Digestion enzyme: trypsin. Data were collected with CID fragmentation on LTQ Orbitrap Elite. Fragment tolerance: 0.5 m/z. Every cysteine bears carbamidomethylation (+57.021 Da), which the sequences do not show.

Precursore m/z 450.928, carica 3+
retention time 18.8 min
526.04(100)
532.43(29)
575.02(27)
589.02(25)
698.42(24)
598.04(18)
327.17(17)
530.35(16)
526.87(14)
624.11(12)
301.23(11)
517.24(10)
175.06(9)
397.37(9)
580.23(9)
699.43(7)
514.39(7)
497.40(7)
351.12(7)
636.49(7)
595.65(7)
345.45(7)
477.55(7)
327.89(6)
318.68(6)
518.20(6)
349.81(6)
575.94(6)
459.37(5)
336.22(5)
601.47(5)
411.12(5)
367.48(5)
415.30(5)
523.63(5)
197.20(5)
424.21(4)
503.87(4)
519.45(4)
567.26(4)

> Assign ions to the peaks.
175.06 -> y1 +R, 459.37 -> y4 +NGL, 530.35 -> y5 +A, 601.47 -> y6 +A, 698.42 -> y7 +P, 349.81 -> y7 2+, 477.55 -> y9 2+ +VR, 526.04 -> y10 2+ +P, 497.40 -> b5, 503.87 -> b10 2+, 532.43 -> b11 2+ +G, 589.02 -> b12 2+ +L, 301.23 -> b3 or y6 2+, 327.17 -> b6 2+ or y3-H2O, 699.43 -> y7 isotope

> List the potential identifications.
SGRPVRPAANGLR (almost certain, 99%)

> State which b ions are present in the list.
b5, b10, b11 and b12.

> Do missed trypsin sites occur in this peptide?
Zero.